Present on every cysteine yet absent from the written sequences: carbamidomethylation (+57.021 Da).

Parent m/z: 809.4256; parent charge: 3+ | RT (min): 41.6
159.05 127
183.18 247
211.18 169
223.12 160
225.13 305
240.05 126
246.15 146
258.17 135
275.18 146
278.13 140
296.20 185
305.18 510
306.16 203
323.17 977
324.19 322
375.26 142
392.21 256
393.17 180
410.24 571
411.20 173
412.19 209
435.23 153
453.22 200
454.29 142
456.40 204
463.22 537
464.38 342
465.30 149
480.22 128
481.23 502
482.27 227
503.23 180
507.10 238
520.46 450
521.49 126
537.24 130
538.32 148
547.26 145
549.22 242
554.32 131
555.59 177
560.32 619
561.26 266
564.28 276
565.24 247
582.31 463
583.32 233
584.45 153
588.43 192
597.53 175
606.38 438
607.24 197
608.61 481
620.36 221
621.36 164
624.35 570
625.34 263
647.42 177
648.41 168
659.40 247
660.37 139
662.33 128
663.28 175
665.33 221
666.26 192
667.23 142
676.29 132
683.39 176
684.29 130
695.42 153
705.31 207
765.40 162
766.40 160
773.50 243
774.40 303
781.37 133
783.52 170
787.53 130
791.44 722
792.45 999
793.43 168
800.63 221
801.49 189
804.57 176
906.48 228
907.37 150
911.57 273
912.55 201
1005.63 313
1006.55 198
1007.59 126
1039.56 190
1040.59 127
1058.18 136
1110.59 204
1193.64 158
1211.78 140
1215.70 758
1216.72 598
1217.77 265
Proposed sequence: LAQHGLYQQATPIVDELHHQK (99%)
Chemical formula: C108H168N32O32
Monoisotopic mass: 2425.2502 Da
Error: +1.9 ppm
Intensity explained: 29%
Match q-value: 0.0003
Protein match: Pentacotripeptide-repeat region of PRORP domain-containing protein (Tb03.5L5.360, Q580V1)
Taxon: Trypanosoma brucei
Neutral mass: 2425.255 Da
Order taken from the database: L1-L6, P12-I13, Q20-K21
Marked peaks: y2+ (275.18) | b3-NH3+ (296.20) | y3+ (412.19) | b8++ (456.40) | b9++ (520.46) | y4+ (549.22) | b11++ (606.38) | y10++ (608.61) | b6+ (620.36) | y5+ (662.33) | y6-H2O+ (773.50) | b7+ (783.52) | y6+ (791.44) | y7+ (906.48) | y7+ isotope (907.37) | b8+ (911.57) | b8+ isotope (912.55) | y8+ (1005.63) | y8+ isotope (1006.55) | b9+ (1039.56) | b9+ isotope (1040.59) | b10+ (1110.59) | b11+ (1211.78) | y10+ (1215.70) | y10+ isotope (1216.72)

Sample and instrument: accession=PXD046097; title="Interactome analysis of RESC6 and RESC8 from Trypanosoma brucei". The sample derives from Trypanosoma brucei. Sample conditions: strain: procyclic form 29-13; material: mitochondrial extract; extract: streptavidin pulldown of biotinylated proteins; genotype: RESC6-TurboID, RESC14 RNAi. Proteins were cut into peptides with trypsin. Instrument: Orbitrap Fusion Lumos (fragmentation by HCD). MS2 resolution: low (0.5 m/z tolerance).